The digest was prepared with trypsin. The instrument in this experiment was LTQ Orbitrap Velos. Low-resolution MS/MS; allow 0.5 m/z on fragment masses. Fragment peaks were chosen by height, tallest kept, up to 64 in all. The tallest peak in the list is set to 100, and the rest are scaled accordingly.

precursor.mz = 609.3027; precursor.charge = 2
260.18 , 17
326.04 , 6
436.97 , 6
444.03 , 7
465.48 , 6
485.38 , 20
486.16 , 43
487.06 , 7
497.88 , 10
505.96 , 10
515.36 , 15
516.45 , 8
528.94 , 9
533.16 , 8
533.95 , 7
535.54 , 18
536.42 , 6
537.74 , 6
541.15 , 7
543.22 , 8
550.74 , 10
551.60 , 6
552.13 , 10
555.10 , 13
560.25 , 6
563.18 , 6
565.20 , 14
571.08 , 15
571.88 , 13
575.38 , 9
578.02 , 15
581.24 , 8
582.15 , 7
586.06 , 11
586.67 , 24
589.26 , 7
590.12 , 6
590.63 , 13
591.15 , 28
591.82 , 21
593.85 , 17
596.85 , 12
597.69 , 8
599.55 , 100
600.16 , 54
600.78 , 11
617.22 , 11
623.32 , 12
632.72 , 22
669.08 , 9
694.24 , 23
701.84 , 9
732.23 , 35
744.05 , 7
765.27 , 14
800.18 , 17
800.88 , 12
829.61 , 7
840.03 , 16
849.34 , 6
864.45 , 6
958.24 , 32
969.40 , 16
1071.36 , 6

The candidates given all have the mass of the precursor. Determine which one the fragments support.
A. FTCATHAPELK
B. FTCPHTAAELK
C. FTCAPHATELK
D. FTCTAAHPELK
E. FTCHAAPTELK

Chosen: D (FTCTAAHPELK).

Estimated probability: 0.99
Peak annotations:
260.18,y2
485.38,y9(2+)
486.16,y4
487.06,y4 isotope
600.16,prec-H2O(2+)
623.32,y5
694.24,y6
732.23,b7
765.27,y7
849.34,y8-NH3
958.24,b9
969.40,y9
1071.36,b10